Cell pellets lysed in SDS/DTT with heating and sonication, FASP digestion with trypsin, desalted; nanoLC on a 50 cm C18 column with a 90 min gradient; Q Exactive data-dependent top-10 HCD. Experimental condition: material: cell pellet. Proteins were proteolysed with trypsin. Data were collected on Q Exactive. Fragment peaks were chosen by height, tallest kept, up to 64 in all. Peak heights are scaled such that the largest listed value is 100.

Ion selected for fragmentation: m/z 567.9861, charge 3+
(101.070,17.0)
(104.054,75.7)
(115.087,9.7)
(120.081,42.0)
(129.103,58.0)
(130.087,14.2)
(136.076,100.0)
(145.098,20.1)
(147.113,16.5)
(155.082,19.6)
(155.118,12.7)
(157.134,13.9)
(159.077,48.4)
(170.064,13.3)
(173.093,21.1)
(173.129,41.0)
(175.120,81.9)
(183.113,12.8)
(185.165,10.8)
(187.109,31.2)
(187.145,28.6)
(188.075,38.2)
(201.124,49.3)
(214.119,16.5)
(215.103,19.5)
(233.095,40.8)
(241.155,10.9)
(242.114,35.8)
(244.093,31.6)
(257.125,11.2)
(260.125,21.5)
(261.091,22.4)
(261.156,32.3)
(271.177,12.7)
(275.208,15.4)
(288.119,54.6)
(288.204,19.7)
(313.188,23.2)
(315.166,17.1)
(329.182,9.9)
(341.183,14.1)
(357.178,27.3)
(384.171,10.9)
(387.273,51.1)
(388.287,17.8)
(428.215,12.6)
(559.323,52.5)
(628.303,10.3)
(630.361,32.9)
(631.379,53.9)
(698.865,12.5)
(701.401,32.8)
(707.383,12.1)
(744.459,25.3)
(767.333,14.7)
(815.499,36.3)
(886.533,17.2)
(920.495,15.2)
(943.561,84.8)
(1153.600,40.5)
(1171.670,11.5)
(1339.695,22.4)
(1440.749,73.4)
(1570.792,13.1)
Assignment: TGTVTADIGAAINELKK
Conf.: confident, 99%
PTMs: none
Elemental formula: C73H128N20O26
Bond coverage: 10 of 16
Source protein: Large ribosomal subunit protein uL1 (rplA, A0AA87NLR8)
Position in protein: 138-154
Precursor neutral mass: 1700.936 Da
Order not fixed by the main ion series: T1-G2, V4-A6, D7-I8, N13-L15
Marked peaks:
129.103  y1-H2O
130.087  y1-NH3
147.113  y1
159.077  b2
242.114  b3-H2O
260.125  b3
275.208  y2
288.119  internal TAD
313.188  internal IGAA
341.183  b4-H2O
357.178  internal INE
428.215  internal AINE
631.379  y5
744.459  y6
815.499  y7
886.533  y8
943.561  y9
1171.670  y11